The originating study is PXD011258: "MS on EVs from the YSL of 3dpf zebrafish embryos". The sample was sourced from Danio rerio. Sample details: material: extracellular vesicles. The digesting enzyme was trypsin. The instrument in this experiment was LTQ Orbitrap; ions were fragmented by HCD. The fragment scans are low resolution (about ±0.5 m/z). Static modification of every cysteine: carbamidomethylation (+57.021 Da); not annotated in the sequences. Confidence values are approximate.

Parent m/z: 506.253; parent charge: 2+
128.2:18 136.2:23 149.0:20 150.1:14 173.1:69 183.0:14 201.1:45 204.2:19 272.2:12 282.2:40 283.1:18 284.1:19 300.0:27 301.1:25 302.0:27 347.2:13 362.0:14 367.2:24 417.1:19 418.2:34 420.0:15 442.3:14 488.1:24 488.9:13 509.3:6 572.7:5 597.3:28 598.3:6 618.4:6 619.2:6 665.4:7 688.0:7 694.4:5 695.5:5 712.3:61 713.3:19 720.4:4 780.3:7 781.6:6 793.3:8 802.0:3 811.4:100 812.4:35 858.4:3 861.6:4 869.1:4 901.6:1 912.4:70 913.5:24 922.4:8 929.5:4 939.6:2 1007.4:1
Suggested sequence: VTVDTEYGK [99%]
PTMs: none | Molecular formula: C44H70N10O17 | Explained intensity: 61% | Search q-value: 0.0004 | Observed mass: 1010.491 Da
Identified fragments: 136.2 Imm-Y, 173.1 a2, 183.0 b2-H2O, 201.1 b2, 204.2 y2, 272.2 a3, 282.2 b3-H2O, 367.2 y3, 597.3 y5, 598.3 y5 13C, 694.4 y6-H2O, 712.3 y6, 713.3 y6 13C, 780.3 a7, 793.3 y7-H2O, 811.4 y7, 812.4 y7 13C, 912.4 y8, 913.5 y8 13C